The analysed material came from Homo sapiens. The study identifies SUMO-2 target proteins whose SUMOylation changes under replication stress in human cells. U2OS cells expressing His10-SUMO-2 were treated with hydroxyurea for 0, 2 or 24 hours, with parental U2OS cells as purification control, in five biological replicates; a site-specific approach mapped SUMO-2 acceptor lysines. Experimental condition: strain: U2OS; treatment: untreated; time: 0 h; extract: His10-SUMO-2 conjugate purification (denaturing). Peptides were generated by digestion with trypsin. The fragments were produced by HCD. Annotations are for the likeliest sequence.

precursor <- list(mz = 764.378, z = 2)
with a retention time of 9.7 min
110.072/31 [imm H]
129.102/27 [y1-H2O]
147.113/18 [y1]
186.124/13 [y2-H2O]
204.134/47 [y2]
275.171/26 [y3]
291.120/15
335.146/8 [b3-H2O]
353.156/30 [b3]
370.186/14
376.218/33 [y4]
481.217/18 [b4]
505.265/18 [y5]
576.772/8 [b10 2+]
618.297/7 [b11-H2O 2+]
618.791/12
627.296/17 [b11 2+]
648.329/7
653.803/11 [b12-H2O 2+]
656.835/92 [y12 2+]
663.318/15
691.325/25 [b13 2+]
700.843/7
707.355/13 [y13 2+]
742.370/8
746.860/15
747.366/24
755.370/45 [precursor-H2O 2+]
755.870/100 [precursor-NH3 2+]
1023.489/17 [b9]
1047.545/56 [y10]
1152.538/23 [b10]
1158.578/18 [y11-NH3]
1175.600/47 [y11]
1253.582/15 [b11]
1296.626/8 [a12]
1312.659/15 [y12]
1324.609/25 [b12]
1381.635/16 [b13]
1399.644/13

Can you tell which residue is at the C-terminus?
Lysine, K.

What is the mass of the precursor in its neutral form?
1526.741 Da [(m/z − 1.00728) × 2].

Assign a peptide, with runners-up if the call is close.
NTHQSGRLEETAGK (confidence 99%)